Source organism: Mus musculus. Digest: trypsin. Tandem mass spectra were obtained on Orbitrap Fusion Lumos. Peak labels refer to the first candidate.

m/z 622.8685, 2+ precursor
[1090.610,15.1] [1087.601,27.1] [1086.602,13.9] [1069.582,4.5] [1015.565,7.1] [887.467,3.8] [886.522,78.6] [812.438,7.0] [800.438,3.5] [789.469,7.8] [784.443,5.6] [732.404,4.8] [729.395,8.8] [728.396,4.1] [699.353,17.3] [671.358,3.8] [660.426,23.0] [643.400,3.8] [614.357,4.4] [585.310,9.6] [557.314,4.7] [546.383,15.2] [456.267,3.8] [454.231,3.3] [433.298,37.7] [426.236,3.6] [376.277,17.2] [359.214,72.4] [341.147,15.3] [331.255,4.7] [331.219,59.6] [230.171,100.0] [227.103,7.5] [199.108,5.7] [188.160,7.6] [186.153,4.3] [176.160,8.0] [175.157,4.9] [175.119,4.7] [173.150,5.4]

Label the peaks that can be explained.
376.277 (y1) | 433.298 (y2) | 546.383 (y3) | 660.426 (y4) | 789.469 (y5) | 886.522 (y6) | 359.214 (b1) | 456.267 (b2) | 585.310 (b3) | 699.353 (b4) | 812.438 (b5) | 643.400 (y4-NH3) | 331.219 (a1) | 557.314 (a3) | 671.358 (a4) | 784.443 (a5) | 614.357 (precursor-NH3^2) | 199.108 (internal-PE-CO) | 227.103 (internal-PE) | 341.147 (internal-PEN) | 454.231 (internal-PENL) | 230.171 (intact tag)

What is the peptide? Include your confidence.
[TMT6plex]-EPENLGK[TMT6plex]
P(correct): 0.99

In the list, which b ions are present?
b1, b2, b3, b4 and b5.

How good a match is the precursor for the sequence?
Theoretical m/z 622.8662; mass error +3.7 ppm.

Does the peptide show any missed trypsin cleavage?
No site was missed.

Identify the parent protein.
Synaptotagmin-2 (Syt2, P46097), residues 139 to 145; it is shared, with other genes numbering 1.